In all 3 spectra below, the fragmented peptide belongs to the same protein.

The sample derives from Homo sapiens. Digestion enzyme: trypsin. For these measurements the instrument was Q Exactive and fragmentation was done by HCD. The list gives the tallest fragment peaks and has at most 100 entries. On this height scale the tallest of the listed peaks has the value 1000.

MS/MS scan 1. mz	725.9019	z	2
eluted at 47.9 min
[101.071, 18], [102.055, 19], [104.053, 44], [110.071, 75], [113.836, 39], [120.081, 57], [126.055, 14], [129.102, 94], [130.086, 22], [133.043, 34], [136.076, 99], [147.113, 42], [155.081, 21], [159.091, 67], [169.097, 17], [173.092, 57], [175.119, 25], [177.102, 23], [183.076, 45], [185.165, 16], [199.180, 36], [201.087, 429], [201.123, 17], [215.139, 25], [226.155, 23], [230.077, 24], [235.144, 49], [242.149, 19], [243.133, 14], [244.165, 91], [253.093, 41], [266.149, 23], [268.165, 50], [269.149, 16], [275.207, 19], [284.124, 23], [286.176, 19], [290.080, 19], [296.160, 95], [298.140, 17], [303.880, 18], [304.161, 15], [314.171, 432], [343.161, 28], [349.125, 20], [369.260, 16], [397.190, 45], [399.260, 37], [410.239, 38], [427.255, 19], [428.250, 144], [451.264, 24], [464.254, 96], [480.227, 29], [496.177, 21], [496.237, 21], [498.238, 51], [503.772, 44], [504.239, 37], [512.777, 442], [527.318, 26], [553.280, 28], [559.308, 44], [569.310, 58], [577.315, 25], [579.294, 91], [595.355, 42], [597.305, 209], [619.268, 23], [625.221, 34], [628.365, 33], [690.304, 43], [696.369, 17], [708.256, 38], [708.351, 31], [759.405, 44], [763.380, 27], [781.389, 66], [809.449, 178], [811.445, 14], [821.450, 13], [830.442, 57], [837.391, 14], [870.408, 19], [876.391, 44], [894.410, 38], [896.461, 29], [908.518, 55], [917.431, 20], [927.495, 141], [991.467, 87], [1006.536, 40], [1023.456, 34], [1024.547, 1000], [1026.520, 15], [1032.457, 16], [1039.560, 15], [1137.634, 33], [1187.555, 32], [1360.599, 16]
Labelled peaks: [(147.11, "y(1) +K"), (244.17, "y(2) +P"), (428.25, "y(4) +PS"), (527.32, "y(5) +V"), (628.37, "y(6) +T"), (759.41, "y(7) +M"), (830.44, "y(8) +A"), (927.50, "y(9) +P"), (464.25, "y(9)++"), (1024.55, "y(10) +P"), (512.78, "y(10)++"), (1137.63, "y(11) +I"), (201.09, "b(2) +EA"), (314.17, "b(3) +L"), (427.26, "b(4) +I"), (129.10, "y(1)-H2O"), (130.09, "y(1)-NH3"), (226.16, "y(2)-H2O"), (410.24, "y(4)-H2O"), (1006.54, "y(10)-H2O"), (503.77, "y(10)-H2O++"), (183.08, "b(2)-H2O"), (296.16, "b(3)-H2O"), (102.06, "a(1)"), (173.09, "a(2)"), (286.18, "a(3)"), (399.26, "a(4)"), (169.10, "int. PA"), (201.12, "int. TV"), (266.15, "int. PPA"), (397.19, "int. PPAM"), (498.24, "int. PPAMT"), (597.31, "int. PPAMTV"), (104.05, "imm(M)")]
Proposed peptides: {"EALIPPAMTVPSPK": "99%"}

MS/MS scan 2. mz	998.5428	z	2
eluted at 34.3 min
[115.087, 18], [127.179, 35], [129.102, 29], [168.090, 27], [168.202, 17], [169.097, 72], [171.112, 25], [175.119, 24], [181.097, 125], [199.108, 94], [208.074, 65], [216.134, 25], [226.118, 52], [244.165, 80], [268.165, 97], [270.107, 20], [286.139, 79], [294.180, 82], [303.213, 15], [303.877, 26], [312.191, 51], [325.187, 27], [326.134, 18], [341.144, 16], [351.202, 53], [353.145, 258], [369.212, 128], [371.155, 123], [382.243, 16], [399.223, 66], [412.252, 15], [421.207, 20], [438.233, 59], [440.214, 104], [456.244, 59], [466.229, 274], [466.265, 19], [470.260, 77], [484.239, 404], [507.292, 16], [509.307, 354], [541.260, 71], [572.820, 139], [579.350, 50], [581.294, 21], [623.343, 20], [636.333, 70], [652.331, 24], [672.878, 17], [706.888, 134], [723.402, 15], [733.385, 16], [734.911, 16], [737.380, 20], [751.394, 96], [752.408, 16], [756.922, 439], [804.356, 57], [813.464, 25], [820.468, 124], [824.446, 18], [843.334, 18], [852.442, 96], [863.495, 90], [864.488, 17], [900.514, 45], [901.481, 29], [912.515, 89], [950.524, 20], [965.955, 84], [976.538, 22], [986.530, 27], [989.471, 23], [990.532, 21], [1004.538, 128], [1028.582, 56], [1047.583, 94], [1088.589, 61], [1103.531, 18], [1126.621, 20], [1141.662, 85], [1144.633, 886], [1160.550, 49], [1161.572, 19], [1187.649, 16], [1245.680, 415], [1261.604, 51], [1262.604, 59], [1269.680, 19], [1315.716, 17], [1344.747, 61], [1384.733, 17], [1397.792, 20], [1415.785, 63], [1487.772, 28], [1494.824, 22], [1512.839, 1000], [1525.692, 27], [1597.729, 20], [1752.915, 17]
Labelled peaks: [(244.17, "y(2) +PK"), (412.25, "y(4) +PA"), (509.31, "y(5) +P"), (863.50, "y(8) +PKE"), (950.52, "y(9) +S"), (1047.58, "y(10) +P"), (1144.63, "y(11) +P"), (572.82, "y(11)++"), (1245.68, "y(12) +T"), (623.34, "y(12)++"), (1344.75, "y(13) +V"), (672.88, "y(13)++"), (1415.79, "y(14) +A"), (1512.84, "y(15) +P"), (756.92, "y(15)++"), (813.46, "y(16)++ +L"), (912.52, "y(18)++ +PT"), (270.11, "b(3) +GDP"), (371.16, "b(4) +T"), (484.24, "b(5) +L"), (581.29, "b(6) +P"), (652.33, "b(7) +A"), (751.39, "b(8) +V"), (852.44, "b(9) +T"), (1487.77, "b(15)"), (1752.92, "b(18) +PPA"), (129.10, "y(1)-H2O"), (1126.62, "y(11)-H2O"), (1494.82, "y(15)-H2O"), (353.15, "b(4)-H2O"), (466.23, "b(5)-H2O"), (733.39, "b(8)-H2O"), (456.24, "a(5)"), (723.40, "a(8)"), (824.45, "a(9)"), (169.10, "int. PA"), (171.11, "int. AV"), (181.10, "int. PT-H2O"), (199.11, "int. PT"), (268.17, "int. PAV"), (294.18, "int. PTL-H2O"), (312.19, "int. PTL"), (369.21, "int. PAVT"), (466.27, "int. PAVTP"), (507.29, "int. PPSPK"), (579.35, "int. PTLPAV"), (636.33, "int. PPSPKE")]
Proposed peptides: {"GDPTLPAVTPPSPKEPPAPK": "99%"}

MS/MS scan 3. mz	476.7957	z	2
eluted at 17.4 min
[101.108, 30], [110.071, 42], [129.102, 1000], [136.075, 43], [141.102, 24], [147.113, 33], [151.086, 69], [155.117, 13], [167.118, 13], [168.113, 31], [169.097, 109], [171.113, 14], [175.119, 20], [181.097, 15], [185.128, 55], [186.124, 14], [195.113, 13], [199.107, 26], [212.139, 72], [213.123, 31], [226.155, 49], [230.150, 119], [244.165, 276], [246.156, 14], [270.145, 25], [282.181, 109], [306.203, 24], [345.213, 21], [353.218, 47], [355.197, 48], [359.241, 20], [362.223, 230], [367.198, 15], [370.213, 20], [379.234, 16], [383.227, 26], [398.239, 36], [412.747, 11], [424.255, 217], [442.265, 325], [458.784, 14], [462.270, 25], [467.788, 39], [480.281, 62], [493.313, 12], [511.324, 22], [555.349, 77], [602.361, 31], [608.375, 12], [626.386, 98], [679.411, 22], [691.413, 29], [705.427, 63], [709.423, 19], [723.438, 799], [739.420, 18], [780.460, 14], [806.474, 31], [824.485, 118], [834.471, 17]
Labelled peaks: [(147.11, "y(1) +K"), (244.17, "y(2) +P"), (345.21, "y(3) +T"), (442.27, "y(4) +P"), (555.35, "y(5) +I"), (626.39, "y(6) +A"), (723.44, "y(7) +P"), (362.22, "y(7)++"), (824.49, "y(8) +T"), (412.75, "y(8)++"), (230.15, "b(2) +KT"), (398.24, "b(4) +PA"), (511.32, "b(5) +I"), (608.38, "b(6) +P"), (709.42, "b(7) +T"), (806.47, "b(8) +P"), (129.10, "y(1)-H2O"), (226.16, "y(2)-H2O"), (424.26, "y(4)-H2O"), (705.43, "y(7)-H2O"), (353.22, "y(7)-H2O++"), (212.14, "b(2)-H2O"), (213.12, "b(2)-NH3"), (493.31, "b(5)-H2O"), (691.41, "b(7)-H2O"), (101.11, "a(1)"), (467.79, "parent-H2O++"), (141.10, "int. PA-CO"), (169.10, "int. PA"), (171.11, "int. TP-CO"), (181.10, "int. TP-H2O"), (185.13, "int. AI"), (199.11, "int. TP"), (270.15, "int. TPA"), (282.18, "int. PAI"), (379.23, "int. PAIP"), (383.23, "int. TPAI"), (480.28, "int. PAIPT")]
Proposed peptides: {"KTPAIPTPK": "99%"}

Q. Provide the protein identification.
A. Nascent polypeptide-associated complex subunit alpha, muscle-specific form (NACA, E9PAV3).